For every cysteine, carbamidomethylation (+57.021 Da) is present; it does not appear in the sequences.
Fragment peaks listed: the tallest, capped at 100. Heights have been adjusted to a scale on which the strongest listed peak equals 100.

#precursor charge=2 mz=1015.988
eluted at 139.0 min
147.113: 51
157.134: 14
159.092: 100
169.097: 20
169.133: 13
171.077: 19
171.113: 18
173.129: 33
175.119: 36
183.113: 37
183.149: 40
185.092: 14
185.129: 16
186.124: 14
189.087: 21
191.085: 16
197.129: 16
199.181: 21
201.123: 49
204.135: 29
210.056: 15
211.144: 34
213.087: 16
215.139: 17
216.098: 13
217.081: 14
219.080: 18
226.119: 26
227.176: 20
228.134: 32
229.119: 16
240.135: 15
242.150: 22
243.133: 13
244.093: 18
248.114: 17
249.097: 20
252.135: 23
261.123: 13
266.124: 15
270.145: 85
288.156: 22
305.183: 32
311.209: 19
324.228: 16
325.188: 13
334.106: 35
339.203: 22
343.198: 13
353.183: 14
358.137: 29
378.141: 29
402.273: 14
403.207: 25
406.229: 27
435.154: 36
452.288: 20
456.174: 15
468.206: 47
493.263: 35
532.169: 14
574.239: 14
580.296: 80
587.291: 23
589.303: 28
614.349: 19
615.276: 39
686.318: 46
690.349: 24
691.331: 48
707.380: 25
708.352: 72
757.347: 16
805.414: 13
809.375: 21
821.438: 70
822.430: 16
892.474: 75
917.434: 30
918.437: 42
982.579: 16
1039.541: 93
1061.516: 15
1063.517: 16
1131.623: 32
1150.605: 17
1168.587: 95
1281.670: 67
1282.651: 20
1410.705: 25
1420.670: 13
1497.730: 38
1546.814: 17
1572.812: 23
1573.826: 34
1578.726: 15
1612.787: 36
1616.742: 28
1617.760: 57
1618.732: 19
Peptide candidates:
1) VTSMDSELEFAIQSSTTGK 0.99
Monoisotopic mass: 2029.9514 Da
Matched intensity: 40%
Backbone bonds with an ion: 16 of 18
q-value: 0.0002
Species: Caenorhabditis elegans
Stretches of unproven order: V1-T2, D5-S6
Explained peaks:
- 147.113: y(1)
- 173.129: a(2)
- 183.113: b(2)-18
- 186.124: y(2)-18
- 201.123: b(2)
- 204.135: y(2)
- 270.145: b(3)-18
- 288.156: b(3)
- 305.183: y(3)
- 334.106: internal SMD
- 406.229: y(4)
- 435.154: internal TSMD
- 493.263: y(5)
- 580.296: y(6)
- 690.349: y(7)-18
- 691.331: y(7)-17
- 708.352: y(7)
- 821.438: y(8)
- 892.474: y(9)
- 1039.541: y(10)
- 1168.587: y(11)
- 1281.670: y(12)
- 1410.705: y(13)
- 1612.787: y(15)

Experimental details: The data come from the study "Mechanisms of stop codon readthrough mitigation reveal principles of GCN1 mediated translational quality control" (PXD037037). Species listed for the study: Caenorhabditis elegans and Homo sapiens. The peptides result from digestion with trypsin. Fragmentation: HCD; instrument: Q Exactive HF.